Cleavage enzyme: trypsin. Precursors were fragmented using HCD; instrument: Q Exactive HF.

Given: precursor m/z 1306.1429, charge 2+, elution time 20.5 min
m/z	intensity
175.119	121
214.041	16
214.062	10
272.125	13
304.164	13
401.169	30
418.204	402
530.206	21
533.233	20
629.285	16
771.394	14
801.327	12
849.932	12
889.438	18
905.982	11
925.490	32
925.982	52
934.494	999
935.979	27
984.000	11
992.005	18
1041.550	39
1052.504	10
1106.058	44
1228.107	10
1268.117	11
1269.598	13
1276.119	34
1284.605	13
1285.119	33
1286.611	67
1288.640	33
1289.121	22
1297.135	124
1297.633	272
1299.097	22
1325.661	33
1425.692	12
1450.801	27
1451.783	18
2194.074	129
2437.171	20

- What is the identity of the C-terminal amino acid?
  Residue: arginine (R).

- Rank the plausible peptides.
  [Acetyl]-SAAEEVDGLGVVRPHYGSVLDNER
ID confidence: 99%

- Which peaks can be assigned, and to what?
  175.12 → y1
272.13 → b3
304.16 → y2
401.17 → b4
418.20 → y3
530.21 → b5
533.23 → y4
629.29 → b6
771.39 → y13++
801.33 → b8
889.44 → y8
905.98 → y16++
925.49 → y17-H2O++
925.98 → y17-NH3++
934.49 → y17++
992.01 → y18++
1041.55 → y19++
1052.50 → y9
1106.06 → y20++
1269.60 → y11-NH3
1286.61 → y11
1297.14 → prec-H2O++
1297.63 → prec-NH3++
1325.66 → b13
1425.69 → y12-NH3
2194.07 → b21
2437.17 → b23

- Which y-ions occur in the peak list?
  y1, y2, y3, y4, y8, y9, y11, y13, y16, y17, y18, y19 and y20.

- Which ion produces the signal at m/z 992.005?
  The peak at m/z 992.005 belongs to y18++, i.e. the last 18 residues (DGLGVVRPHYGSVLDNER), charge 2+.

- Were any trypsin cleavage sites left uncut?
  None were missed.